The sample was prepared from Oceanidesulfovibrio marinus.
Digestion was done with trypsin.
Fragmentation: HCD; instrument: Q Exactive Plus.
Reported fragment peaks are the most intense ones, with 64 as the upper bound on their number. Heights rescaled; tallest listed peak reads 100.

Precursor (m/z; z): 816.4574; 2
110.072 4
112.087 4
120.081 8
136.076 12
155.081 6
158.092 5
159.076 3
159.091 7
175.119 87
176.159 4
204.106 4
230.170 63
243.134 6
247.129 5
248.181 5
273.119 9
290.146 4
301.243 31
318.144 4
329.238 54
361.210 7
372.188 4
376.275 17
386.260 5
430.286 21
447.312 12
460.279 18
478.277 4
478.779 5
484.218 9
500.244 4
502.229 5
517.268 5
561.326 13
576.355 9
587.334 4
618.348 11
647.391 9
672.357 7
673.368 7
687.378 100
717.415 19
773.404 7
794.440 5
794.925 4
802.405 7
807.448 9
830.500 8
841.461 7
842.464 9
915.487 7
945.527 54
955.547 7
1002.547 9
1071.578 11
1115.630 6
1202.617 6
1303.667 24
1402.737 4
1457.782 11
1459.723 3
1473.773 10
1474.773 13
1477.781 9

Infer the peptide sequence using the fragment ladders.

The precursor at m/z 816.4574, charge 2+, has a neutral mass of 1630.900 Da.

y ladder as read from the C-terminus, with water plus a proton (19.018) as the base:
y1 175.119: +156.101 = R
y2 290.146: +115.027 = D
y? 517.268: +227.122 = a gap that may be A + R, or L/I + N, or Q + V (this step gives no order)
y? 687.378: +170.110 = a gap that may be A + V, or G + L/I (this step gives no order)
y? 802.405: +115.027 = maybe D
y? 915.487: +113.082 = L/I
y? 1071.578: +156.091 = a gap that may be R, or G + V (this step gives no order)
y? 1202.617: +131.039 = M
y? 1303.667: +101.050 = T
Taking the last y ion from MH+ leaves 328.24 = V with the terminal +229.16

b series, reading in from the N-terminus, initial value a proton (1.007):
b1 329.238: +328.231 = V with the terminal +229.16
b2 430.286: +101.048 = T
b3 561.326: +131.040 = M
b4 618.348: +57.022 = G
b5 717.415: +99.067 = V
b6 830.500: +113.085 = L/I
b7 945.527: +115.027 = maybe D
b8 1002.547: +57.020 = G
b9 1115.630: +113.083 = L/I
b? 1457.782: +342.152 = an unread stretch
Last b -> MH+ - H2O (whole peptide): 156.11 = R

From these steps alone: (tmt)-VTMGVL[gap 115.027]GL[gap 227.122]DR. Leu and Ile weigh the same, so both are written L.

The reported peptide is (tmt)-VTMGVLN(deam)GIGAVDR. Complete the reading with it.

N(deam) accounts for the 115.027 gap (calc. 115.027).
GAV accounts for the 227.122 gap (calc. 227.127).
Its calculated mass is 1630.892 Da, and the precursor gives 1630.900.

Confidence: 99%
Peak assignments: y7 (687.38) | y1 (175.12) | tag ion (230.17) | b7 (945.53) | b1 (329.24) | a1 (301.24) | y13 (1303.67) | b2 (430.29) | b5 (717.42) | b3 (561.33) | b4 (618.35) | b13 (1457.78) | y11 (1071.58) | y2-17 (273.12) | precursor-18^2 (807.45) | b8 (1002.55) | b6 (830.50) | y9 (915.49) | y8 (802.41) | y12 (1202.62) | b9 (1115.63) | y5 (517.27) | y1-17 (158.09) | y3-17 (372.19) | y5-17 (500.24) | y2 (290.15) | Imm-R-17 (112.09)